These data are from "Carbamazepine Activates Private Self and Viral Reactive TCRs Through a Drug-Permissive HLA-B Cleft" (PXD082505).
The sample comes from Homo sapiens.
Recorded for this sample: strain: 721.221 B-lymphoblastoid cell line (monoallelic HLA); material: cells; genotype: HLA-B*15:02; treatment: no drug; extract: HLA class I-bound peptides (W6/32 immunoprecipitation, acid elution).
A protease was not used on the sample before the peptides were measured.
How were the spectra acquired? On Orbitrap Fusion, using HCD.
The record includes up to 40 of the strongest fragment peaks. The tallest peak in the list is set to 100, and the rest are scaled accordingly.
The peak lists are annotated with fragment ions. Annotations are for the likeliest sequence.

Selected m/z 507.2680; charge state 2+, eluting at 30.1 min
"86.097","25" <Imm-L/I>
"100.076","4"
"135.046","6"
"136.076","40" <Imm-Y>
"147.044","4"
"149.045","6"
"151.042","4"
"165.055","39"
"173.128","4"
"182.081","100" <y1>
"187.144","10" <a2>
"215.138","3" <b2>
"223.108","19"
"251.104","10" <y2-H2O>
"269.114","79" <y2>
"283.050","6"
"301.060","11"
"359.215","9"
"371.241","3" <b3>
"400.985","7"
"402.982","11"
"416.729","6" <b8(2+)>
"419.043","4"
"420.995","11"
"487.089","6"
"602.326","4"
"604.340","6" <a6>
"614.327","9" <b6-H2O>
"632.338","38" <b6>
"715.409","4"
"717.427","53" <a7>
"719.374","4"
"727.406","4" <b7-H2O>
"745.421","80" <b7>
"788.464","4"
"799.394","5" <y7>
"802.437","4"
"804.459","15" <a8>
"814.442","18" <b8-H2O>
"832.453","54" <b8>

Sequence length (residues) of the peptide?
9 residues long.

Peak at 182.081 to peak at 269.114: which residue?
With a residue mass of 87.032, serine (S) matches the gap of 87.033.

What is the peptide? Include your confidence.
TIRSSSISY
Assignment confidence: secure

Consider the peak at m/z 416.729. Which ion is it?
The m/z 416.729 peak is b8(2+), meaning the first 8 residues (TIRSSSIS), charge 2+.

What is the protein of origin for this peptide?
E3 ubiquitin-protein ligase RNF19A (RNF19A, Q9NV58), residues 279 to 287.

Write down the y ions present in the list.
y1, y2 and y7.